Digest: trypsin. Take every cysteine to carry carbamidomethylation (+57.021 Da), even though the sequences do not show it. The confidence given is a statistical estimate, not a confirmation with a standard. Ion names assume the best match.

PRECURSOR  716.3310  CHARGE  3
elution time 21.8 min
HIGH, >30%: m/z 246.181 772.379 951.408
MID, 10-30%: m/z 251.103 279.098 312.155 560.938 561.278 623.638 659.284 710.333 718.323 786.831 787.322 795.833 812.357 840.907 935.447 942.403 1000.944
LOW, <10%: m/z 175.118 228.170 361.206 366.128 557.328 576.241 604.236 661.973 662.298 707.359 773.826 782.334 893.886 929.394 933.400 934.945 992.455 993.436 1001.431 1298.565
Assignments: y(2) (246.181), y(3) (361.206), y(5) (557.328), y(14)(2+) (772.379), y(15)(2+) (840.907), y(17)(2+) (934.945), y(17)(3+) (623.638), y(18)(2+) (992.455), y(18)(3+) (661.973), b(2) (279.098), b(3) (366.128), b(5) (604.236), b(11)(2+) (659.284), b(14)(2+) (795.833), b(16)(2+) (893.886), b(17)(2+) (951.408), b(18)(2+) (1000.944), y(2)-H2O (228.170), b(14)-H2O(2+) (786.831), b(14)-NH3(2+) (787.322), b(17)-H2O(2+) (942.403), a(2) (251.103), a(5) (576.241), parent-H2O(3+) (710.333), internal PVD (312.155), y(17)(2+) 13C (935.447)
Leading candidate: YDSTHGTFRHDDGTPVDVK - very strong
PTMs: none; Elemental formula: C92H135N27O33; Calculated monoisotopic mass: 2145.9716 Da; Precursor mass error: -0.2 ppm; Share of listed intensity explained: 81%; Bonds covered: 10 of 18; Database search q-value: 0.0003; Order not shown by the fragments: G6-D11, D12-T14, P15-V16